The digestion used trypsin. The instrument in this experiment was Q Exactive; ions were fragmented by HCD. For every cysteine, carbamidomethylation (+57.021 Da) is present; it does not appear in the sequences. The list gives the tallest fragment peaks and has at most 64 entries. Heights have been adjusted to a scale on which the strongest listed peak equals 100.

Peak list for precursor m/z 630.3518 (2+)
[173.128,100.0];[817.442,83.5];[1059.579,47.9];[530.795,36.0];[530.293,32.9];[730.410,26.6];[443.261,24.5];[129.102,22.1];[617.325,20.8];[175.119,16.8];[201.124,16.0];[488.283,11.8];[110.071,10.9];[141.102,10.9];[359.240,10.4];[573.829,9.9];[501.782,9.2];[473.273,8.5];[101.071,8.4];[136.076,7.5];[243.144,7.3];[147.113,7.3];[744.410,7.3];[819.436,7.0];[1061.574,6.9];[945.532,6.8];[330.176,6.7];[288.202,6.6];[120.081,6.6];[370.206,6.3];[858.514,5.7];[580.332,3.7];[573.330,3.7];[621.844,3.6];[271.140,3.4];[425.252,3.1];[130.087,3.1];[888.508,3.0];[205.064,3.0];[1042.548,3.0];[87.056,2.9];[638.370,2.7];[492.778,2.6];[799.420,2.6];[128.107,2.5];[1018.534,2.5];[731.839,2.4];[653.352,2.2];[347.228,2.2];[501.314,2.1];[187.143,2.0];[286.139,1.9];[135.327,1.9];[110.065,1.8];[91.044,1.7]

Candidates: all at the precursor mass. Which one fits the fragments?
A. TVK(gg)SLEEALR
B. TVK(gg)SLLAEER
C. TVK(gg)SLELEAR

Select A (TVK(gg)SLEEALR). Matching b and y ions: 11 for A, 8 for B and 9 for C.

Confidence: 0.99
Ions assigned:
a2	173.13
y1	175.12
b2	201.12
y2	288.20
int K(gg)S	330.18
y3	359.24
b3-H2O	425.25
b3	443.26
y4	488.28
b4	530.29
y5	617.33
p-NH3²⁺	621.84
y6	730.41
y7	817.44
y8-NH3	1042.55
y8	1059.58